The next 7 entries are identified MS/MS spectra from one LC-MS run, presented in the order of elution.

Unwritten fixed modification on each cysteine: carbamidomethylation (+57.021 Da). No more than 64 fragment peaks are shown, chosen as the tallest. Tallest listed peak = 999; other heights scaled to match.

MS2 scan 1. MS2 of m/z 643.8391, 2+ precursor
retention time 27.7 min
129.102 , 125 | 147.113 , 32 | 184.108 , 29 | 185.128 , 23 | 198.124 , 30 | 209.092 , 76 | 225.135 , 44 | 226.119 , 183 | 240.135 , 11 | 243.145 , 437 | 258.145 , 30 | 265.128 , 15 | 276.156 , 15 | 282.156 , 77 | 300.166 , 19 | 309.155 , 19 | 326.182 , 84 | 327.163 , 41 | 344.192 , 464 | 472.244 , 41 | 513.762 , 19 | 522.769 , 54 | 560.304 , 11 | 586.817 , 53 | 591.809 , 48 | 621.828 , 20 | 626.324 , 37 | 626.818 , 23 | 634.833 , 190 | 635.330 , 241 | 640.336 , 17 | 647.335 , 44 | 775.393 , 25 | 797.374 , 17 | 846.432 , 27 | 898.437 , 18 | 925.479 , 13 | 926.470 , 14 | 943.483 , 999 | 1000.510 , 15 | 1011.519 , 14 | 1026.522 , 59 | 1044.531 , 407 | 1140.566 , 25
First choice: NKTPAQSGNLEK [firm]
Monoisotopic mass: 1285.6626 Da; Precursor mass error: +0.8 ppm; Cleavages seen: 10 of 11; Taxon: Schizosaccharomyces pombe; Observed mass: 1285.664 Da; Order not fixed by the main ion series: G8-N9
Matched peaks:
m/z 129.10: y1-H2O+
m/z 147.11: y1+
m/z 225.14: b2-H2O+
m/z 226.12: b2-NH3+
m/z 243.15: b2+
m/z 258.15: y2-H2O+
m/z 276.16: y2+
m/z 326.18: b3-H2O+
m/z 327.16: b3-NH3+
m/z 344.19: b3+
m/z 472.24: y9++
m/z 513.76: y10-H2O++
m/z 522.77: y10++
m/z 560.30: y5+
m/z 586.82: y11++
m/z 634.83: prec-H2O++
m/z 635.33: prec-NH3++
m/z 640.34: b6+
m/z 647.34: y6+
m/z 775.39: y7+
m/z 846.43: y8+
m/z 898.44: b9+
m/z 925.48: y9-H2O+
m/z 943.48: y9+
m/z 1011.52: b10+
m/z 1026.52: y10-H2O+
m/z 1044.53: y10+
m/z 1140.57: b11+

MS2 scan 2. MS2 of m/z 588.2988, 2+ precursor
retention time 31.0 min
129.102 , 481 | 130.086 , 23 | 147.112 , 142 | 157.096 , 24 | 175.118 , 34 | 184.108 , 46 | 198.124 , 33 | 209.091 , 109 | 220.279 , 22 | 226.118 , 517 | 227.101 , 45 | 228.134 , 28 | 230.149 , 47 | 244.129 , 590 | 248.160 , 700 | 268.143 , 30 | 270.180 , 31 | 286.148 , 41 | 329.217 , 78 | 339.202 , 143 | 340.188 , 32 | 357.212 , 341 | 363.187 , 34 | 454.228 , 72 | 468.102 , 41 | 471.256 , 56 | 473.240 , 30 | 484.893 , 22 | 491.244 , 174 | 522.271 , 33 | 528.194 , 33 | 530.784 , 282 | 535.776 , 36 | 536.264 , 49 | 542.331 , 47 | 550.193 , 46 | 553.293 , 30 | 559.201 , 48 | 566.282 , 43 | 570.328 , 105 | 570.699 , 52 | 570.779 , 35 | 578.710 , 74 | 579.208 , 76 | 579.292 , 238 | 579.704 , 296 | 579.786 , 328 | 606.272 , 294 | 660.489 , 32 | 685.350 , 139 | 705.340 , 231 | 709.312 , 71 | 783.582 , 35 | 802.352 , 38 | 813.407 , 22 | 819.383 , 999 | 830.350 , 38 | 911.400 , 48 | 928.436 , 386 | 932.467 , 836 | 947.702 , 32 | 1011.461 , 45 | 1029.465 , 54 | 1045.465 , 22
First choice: DKINVDQDTK [firm]
Monoisotopic mass: 1174.5830 Da; Precursor mass error: +0.1 ppm; Cleavages seen: 9 of 9; Taxon: Schizosaccharomyces pombe; Observed mass: 1174.583 Da; Order not fixed by the main ion series: none
Matched peaks:
m/z 129.10: y1-H2O+
m/z 130.09: y1-NH3+
m/z 147.11: y1+
m/z 226.12: b2-H2O+
m/z 227.10: b2-NH3+
m/z 228.13: IN internal
m/z 230.15: y2-H2O+
m/z 244.13: b2+
m/z 248.16: y2+
m/z 329.22: a3+
m/z 339.20: b3-H2O+
m/z 340.19: b3-NH3+
m/z 357.21: b3+
m/z 363.19: y3+
m/z 454.23: b4-NH3+
m/z 471.26: b4+
m/z 473.24: y4-H2O+
m/z 491.24: y4+
m/z 522.27: y9-NH3++
m/z 530.78: y9++
m/z 542.33: a5+
m/z 553.29: b5-NH3+
m/z 570.33: b5+
m/z 579.29: prec-H2O++
m/z 579.79: prec-NH3++
m/z 606.27: y5+
m/z 685.35: b6+
m/z 705.34: y6+
m/z 802.35: y7-NH3+
m/z 813.41: b7+
m/z 819.38: y7+
m/z 911.40: b8-NH3+
m/z 928.44: b8+
m/z 932.47: y8+

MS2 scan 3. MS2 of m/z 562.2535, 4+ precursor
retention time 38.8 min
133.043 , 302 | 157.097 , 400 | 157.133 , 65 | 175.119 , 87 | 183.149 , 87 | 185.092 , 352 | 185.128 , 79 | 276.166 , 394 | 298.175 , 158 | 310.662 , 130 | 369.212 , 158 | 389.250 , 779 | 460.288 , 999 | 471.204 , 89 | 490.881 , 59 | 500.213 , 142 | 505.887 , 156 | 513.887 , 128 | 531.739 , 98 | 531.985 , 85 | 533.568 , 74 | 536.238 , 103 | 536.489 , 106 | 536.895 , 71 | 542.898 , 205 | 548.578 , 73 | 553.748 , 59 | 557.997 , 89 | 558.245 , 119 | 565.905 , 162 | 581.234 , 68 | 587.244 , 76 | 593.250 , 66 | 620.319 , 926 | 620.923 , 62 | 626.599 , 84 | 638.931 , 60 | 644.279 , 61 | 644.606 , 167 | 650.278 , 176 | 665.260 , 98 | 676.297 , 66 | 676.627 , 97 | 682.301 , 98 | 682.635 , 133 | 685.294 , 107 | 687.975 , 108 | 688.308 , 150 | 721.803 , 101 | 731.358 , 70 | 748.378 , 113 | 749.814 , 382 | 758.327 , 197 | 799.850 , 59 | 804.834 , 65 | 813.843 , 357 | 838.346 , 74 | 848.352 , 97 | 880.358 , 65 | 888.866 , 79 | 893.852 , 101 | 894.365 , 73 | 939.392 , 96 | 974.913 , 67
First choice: SPIATTCGHHFCEQCAITR [firm]
Monoisotopic mass: 2244.9827 Da; Precursor mass error: +1.0 ppm; Cleavages seen: 14 of 18; Taxon: Schizosaccharomyces pombe; Observed mass: 2244.985 Da; Order not fixed by the main ion series: S1-P2, G8-H10, F11-C12
Matched peaks:
m/z 133.04: immonium C(cam)
m/z 157.10: a2+
m/z 157.13: IA-CO internal
m/z 175.12: y1+
m/z 185.09: b2+
m/z 185.13: IA internal
m/z 276.17: y2+
m/z 298.18: b3+
m/z 310.66: y5++
m/z 369.21: b4+
m/z 389.25: y3+
m/z 460.29: y4+
m/z 500.21: b13+++
m/z 505.89: y12+++
m/z 531.74: b10++
m/z 542.90: b14+++
m/z 558.00: prec-NH3++++
m/z 558.25: prec-NH3++++ isotope
m/z 620.32: y5+
m/z 626.60: y15+++
m/z 650.28: y16+++
m/z 685.29: b12++
m/z 687.98: y17+++
m/z 688.31: y17+++ isotope
m/z 748.38: y6+
m/z 749.81: b13++
m/z 758.33: y12++
m/z 804.83: b14-H2O++
m/z 813.84: b14++
m/z 838.35: y13++
m/z 880.36: y14-NH3++
m/z 888.87: y14++
m/z 893.85: b15++
m/z 939.39: y15++
m/z 974.91: y16++

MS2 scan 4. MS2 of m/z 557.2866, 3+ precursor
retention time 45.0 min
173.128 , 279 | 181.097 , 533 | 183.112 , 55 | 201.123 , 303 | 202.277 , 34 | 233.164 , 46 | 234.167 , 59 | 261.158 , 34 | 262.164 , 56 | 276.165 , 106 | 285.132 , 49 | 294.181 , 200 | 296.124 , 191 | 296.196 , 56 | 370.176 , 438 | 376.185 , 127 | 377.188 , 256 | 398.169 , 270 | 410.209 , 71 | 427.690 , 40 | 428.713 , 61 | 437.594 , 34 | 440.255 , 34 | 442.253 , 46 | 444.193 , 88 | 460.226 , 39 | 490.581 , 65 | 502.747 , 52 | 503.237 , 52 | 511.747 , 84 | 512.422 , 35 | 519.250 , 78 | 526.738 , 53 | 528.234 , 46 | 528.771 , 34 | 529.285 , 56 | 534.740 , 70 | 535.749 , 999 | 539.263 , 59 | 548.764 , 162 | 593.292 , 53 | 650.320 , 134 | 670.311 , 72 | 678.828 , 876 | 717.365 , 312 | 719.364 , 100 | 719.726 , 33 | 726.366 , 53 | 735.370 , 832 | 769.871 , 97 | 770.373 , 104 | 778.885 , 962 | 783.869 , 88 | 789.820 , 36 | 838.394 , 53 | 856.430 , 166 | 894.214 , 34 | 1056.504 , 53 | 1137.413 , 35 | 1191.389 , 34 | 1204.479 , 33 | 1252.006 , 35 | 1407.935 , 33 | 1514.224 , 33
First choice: LSLGNESIHSINETR [firm]
Monoisotopic mass: 1668.8431 Da; Precursor mass error: -3.1 ppm; Cleavages seen: 10 of 14; Taxon: Schizosaccharomyces pombe; Observed mass: 1668.838 Da; Order not fixed by the main ion series: S7-I8, S10-I11, N12-E13, T14-R15
Matched peaks:
m/z 173.13: a2+
m/z 183.11: b2-H2O+
m/z 201.12: b2+
m/z 276.17: y2+
m/z 296.20: b3-H2O+
m/z 428.71: y7++
m/z 490.58: y13+++
m/z 519.25: y4+
m/z 528.77: y9++
m/z 593.29: y10++
m/z 650.32: y11++
m/z 670.31: y12-NH3++
m/z 678.83: y12++
m/z 719.36: y6+
m/z 726.37: y13-H2O++
m/z 735.37: y13++
m/z 769.87: y14-H2O++
m/z 770.37: y14-NH3++
m/z 778.89: y14++
m/z 856.43: y7+

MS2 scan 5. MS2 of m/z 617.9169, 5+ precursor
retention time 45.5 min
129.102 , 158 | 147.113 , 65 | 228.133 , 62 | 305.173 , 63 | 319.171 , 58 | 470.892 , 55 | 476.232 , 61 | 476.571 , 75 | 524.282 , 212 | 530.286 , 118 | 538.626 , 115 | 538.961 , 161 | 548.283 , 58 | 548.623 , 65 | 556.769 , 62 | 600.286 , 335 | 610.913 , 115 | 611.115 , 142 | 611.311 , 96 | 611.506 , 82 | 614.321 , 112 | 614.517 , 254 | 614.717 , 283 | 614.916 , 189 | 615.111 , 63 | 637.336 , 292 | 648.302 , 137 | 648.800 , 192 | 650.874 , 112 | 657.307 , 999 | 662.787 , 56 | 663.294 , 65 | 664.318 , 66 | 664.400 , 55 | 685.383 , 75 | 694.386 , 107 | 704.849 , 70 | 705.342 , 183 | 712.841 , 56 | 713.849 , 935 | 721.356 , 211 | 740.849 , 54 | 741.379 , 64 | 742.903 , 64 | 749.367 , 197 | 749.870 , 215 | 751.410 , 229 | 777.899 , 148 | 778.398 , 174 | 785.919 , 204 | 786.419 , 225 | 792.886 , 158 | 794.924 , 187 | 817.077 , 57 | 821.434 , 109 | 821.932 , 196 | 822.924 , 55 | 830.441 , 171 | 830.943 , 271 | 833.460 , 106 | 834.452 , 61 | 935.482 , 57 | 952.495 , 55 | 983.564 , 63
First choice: KTM(+15.99)FLPVKPLESNSALNSQNEHTEVQK [good]
Monoisotopic mass: 3084.5550 Da; Precursor mass error: -2.2 ppm; Cleavages seen: 11 of 26; Taxon: Schizosaccharomyces pombe; Observed mass: 3084.548 Da; Order not fixed by the main ion series: K1-L5, P6-V7, K8-E11, Q19-Q26
Matched peaks:
m/z 129.10: y1-H2O+
m/z 147.11: y1+
m/z 228.13: LN internal
m/z 319.17: b5++
m/z 476.23: y12+++
m/z 476.57: y12+++ isotope
m/z 530.29: b14+++
m/z 556.77: y9++
m/z 600.29: y10++
m/z 614.32: prec-H2O^5
m/z 614.52: prec-NH3^5
m/z 614.72: prec-NH3^5 isotope
m/z 614.92: prec-NH3^5 2nd isotope
m/z 615.11: prec-NH3^5 3rd isotope
m/z 637.34: b5+
m/z 648.30: y11-H2O++
m/z 648.80: y11-NH3++
m/z 650.87: b11++
m/z 657.31: y11++
m/z 664.40: PVKPLE internal
m/z 685.38: b12-H2O++
m/z 694.39: b12++
m/z 704.85: y12-H2O++
m/z 705.34: y12-NH3++
m/z 713.85: y12++
m/z 740.85: y13-NH3++
m/z 742.90: b13-NH3++
m/z 749.37: y13++
m/z 749.87: y13++ isotope
m/z 751.41: b13++
m/z 785.92: b14-H2O++
m/z 786.42: b14-NH3++
m/z 792.89: y14++
m/z 794.92: b14++
m/z 817.08: y22+++
m/z 821.43: b15-H2O++
m/z 821.93: b15-NH3++
m/z 830.44: b15++
m/z 830.94: b15++ isotope
m/z 833.46: b7+
m/z 935.48: b17-NH3++

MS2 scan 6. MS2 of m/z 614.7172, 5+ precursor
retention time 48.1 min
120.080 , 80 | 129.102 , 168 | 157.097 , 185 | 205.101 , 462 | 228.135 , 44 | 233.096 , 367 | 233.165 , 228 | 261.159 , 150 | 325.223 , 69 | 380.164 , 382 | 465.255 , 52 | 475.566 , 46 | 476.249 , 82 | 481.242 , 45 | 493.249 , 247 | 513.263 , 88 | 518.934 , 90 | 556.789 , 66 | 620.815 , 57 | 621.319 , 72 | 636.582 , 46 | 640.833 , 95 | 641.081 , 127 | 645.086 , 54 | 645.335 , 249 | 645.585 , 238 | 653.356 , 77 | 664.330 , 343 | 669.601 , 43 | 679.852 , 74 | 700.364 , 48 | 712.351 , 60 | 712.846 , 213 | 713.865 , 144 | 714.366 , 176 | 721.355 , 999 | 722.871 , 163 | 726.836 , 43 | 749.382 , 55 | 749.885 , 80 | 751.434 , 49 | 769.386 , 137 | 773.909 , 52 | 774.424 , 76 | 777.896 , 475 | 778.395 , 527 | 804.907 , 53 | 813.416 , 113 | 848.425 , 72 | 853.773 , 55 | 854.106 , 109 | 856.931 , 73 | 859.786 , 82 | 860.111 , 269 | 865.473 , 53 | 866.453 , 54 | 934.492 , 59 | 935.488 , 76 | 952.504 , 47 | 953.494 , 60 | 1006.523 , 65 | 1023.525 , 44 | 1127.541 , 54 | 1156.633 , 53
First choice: TMFLPVKPLESNSALNSQNEHTEVQKK [good]
Monoisotopic mass: 3068.5601 Da; Precursor mass error: -3.4 ppm; Cleavages seen: 11 of 26; Taxon: Schizosaccharomyces pombe; Observed mass: 3068.550 Da; Order not fixed by the main ion series: T1-M2, P5-E10, S11-N12, N19-K27
Matched peaks:
m/z 120.08: immonium F
m/z 129.10: y1-H2O+
m/z 205.10: a2+
m/z 228.14: LN internal
m/z 233.10: b2+
m/z 233.17: FL-CO internal
m/z 261.16: FL internal
m/z 325.22: PVK internal
m/z 380.16: b3+
m/z 465.26: a4+
m/z 481.24: y12+++
m/z 493.25: b4+
m/z 518.93: y13+++
m/z 556.79: y9++
m/z 620.82: y10++
m/z 621.32: y10++ isotope
m/z 664.33: y11++
m/z 712.35: y12-H2O++
m/z 712.85: y12-NH3++
m/z 714.37: b13-NH3++
m/z 721.36: y12++
m/z 749.89: b14-NH3++
m/z 769.39: y13-NH3++
m/z 777.90: y13++
m/z 778.40: y13++ isotope
m/z 804.91: y14-NH3++
m/z 813.42: y14++
m/z 848.43: y15-NH3++
m/z 856.93: y15++
m/z 859.79: y23+++
m/z 1156.63: b10+

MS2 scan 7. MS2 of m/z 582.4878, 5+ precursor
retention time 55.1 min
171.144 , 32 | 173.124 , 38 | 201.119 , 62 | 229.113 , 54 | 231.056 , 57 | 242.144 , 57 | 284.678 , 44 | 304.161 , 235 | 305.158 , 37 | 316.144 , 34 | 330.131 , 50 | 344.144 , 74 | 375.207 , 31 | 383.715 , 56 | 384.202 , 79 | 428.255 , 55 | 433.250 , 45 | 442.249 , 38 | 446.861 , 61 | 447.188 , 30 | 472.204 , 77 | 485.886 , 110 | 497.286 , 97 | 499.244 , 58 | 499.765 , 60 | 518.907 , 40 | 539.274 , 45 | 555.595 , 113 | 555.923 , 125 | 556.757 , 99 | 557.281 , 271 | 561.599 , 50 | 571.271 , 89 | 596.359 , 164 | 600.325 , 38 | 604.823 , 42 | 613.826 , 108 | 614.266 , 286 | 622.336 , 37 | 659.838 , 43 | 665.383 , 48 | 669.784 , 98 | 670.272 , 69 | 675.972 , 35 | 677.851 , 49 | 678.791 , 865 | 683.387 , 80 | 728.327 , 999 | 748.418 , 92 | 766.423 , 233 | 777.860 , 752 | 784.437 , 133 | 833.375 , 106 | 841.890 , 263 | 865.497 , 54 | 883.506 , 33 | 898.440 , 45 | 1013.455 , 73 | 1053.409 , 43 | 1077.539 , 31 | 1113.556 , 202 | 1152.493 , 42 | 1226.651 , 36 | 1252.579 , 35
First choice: FVHLVSTVDDLQVVEDDAVDRHDER [firm]
Monoisotopic mass: 2907.3999 Da; Precursor mass error: +0.9 ppm; Cleavages seen: 16 of 24; Taxon: Schizosaccharomyces pombe; Observed mass: 2907.403 Da; Order not fixed by the main ion series: F1-H3, A18-D23, E24-R25
Matched peaks:
m/z 304.16: y2+
m/z 330.13: VDD internal
m/z 344.14: DDL internal
m/z 383.72: b7-H2O++
m/z 384.20: b3+
m/z 433.25: b8-H2O++
m/z 442.25: b8++
m/z 472.20: DDLQ internal
m/z 485.89: y12+++
m/z 497.29: b4+
m/z 499.24: y8++
m/z 499.77: b9++
m/z 518.91: y13+++
m/z 556.76: y9++
m/z 557.28: b10++
m/z 561.60: y14+++
m/z 596.36: b5+
m/z 604.82: b11-H2O++
m/z 613.83: b11++
m/z 614.27: y10++
m/z 665.38: b6-H2O+
m/z 669.78: y11-H2O++
m/z 670.27: y11-NH3++
m/z 675.97: y17+++
m/z 677.85: b12++
m/z 678.79: y11++
m/z 683.39: b6+
m/z 728.33: y12++
m/z 766.42: b7-H2O+
m/z 777.86: y13++
m/z 784.44: b7+
m/z 833.38: y14-NH3++
m/z 841.89: y14++
m/z 865.50: b8-H2O+
m/z 883.51: b8+
m/z 898.44: y15++
m/z 1013.46: y17++
m/z 1113.56: b10+
m/z 1226.65: b11+

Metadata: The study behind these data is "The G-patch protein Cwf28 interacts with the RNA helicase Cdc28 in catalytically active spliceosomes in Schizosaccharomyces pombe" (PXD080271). In terms of species, the sample is from Schizosaccharomyces pombe. Sample conditions: strain: h- cwf28-TAP::KanMX4; genotype: Cwf28 C-terminally TAP-tagged; material: tandem affinity purification eluate from cells; treatment: bait: Cwf28-TAP; medium: YE + 5S, 32 °C; extract: tandem affinity purification, tryptic digest. The peptides come from proteins digested with trypsin. Run on LTQ Orbitrap Elite, fragmented with HCD.